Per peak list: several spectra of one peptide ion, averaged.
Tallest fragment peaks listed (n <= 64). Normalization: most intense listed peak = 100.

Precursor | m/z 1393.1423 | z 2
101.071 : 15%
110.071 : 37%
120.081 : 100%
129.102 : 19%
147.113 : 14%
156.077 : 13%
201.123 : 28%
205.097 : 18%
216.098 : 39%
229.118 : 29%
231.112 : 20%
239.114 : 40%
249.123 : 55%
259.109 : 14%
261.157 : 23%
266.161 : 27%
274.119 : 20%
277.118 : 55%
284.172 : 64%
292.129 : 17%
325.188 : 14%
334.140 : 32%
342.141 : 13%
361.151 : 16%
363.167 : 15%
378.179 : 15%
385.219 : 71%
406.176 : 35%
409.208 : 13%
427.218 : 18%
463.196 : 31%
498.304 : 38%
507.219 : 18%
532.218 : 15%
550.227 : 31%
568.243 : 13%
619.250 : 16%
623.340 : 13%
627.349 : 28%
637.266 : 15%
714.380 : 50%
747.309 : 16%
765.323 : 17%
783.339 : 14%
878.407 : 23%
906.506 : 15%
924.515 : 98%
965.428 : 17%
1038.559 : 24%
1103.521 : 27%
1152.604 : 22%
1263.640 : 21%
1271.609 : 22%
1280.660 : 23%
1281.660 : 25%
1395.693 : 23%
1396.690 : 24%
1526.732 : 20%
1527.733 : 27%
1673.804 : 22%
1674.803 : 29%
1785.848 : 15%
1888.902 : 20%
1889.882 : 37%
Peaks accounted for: immonium Q 101.07, immonium H 110.07, immonium F 120.08, y1-H2O 129.10, y1 147.11, int LS 201.12, int FG 205.10, int SQ 216.10, int TH 239.11, a2 249.12, b2-H2O 259.11, y2-H2O 266.16, int FGS-H2O 274.12, b2 277.12, y2 284.17, int FGS 292.13, int NPL 325.19, int SQF 363.17, y3 385.22, b3-H2O 406.18, int PLSE 427.22, b4-H2O 463.20, y4 498.30, b5-H2O 550.23, b5 568.24, y5 627.35, b6-H2O 637.27, y6 714.38, b7-H2O 765.32, b7 783.34, b8-H2O 878.41, y8-H2O 906.51, y8 924.52, b9-H2O 965.43, y9 1038.56, y11-H2O 1263.64, y11 1281.66, y12 1396.69, y13 1527.73, y14 1674.80, y15-NH3 1785.85, y16 1889.88
Candidates, best first: {"EFFGSSQLSQFMDQN[Deamidated]NPLSEITHK": 0.50, "EFFGSSQLSQ[Deamidated]FMDQNNPLSEITHK": 0.35, "EFFGSSQLSQFMDQNN[Deamidated]PLSEITHK": 0.05}
Too few site-determining ions to place the modification firmly.
Taxon: Escherichia coli

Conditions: The analysed material came from Escherichia coli. These are HCD spectra.